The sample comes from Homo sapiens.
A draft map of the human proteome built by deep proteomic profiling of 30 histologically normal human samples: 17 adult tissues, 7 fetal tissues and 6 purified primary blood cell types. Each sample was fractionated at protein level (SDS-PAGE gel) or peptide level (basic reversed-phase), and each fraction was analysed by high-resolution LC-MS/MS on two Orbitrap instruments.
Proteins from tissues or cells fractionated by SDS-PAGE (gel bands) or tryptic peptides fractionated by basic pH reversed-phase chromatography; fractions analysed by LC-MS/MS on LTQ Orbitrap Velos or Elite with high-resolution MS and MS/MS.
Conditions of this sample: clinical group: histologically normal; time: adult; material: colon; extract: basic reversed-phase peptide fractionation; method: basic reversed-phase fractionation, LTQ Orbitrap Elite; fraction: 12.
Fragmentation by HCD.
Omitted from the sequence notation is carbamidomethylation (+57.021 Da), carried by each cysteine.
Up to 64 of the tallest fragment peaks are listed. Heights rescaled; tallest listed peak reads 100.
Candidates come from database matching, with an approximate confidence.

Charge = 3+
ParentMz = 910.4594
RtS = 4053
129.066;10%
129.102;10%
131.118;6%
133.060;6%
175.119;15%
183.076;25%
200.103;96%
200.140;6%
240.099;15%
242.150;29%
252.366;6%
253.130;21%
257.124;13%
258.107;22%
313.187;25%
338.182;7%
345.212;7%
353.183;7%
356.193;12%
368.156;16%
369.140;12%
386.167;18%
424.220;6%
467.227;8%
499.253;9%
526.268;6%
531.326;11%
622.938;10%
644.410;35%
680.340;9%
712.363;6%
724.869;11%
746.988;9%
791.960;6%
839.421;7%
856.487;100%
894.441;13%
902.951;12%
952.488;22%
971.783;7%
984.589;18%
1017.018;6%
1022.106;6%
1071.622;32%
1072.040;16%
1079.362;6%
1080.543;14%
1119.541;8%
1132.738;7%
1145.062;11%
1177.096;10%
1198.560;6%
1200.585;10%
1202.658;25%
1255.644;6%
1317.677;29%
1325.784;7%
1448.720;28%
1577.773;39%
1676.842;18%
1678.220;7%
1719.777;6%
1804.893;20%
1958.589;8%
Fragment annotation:
y1: 175.119
b2-NH3: 183.076
b2: 200.103
internal-QE-H2O: 240.099
internal-QL: 242.150
internal-QQ: 257.124
internal-QE: 258.107
b3: 313.187
internal-QQV: 356.193
internal-QEQ-H2O: 368.156
internal-QEQ: 386.167
b4-NH3: 424.220
internal-QLQE: 499.253
y5: 531.326
y6: 644.410
b6-H2O: 680.340
y13^2+: 724.869
y8: 856.487
y16-NH3^2+: 894.441
y16^2+: 902.951
y17^2+: 952.488
y9: 984.589
y10: 1071.622
y19-NH3^2+: 1072.040
y19^2+: 1080.543
y20^2+: 1145.062
y21-NH3^2+: 1200.585
y11: 1202.658
y12: 1317.677
y13: 1448.720
y14: 1577.773
y15: 1676.842
y16: 1804.893
Possible sequences:
#1 AQLQEQQVQVEMDMSKPDLTAALR - firm, 99%
Calculated mass: 2728.3524 Da | Matched intensity: 76% | Cleavages seen: 17 of 23 | Protein's organism: Homo sapiens | Order not shown by the fragments: A1-Q2, P17-D18, T20-L23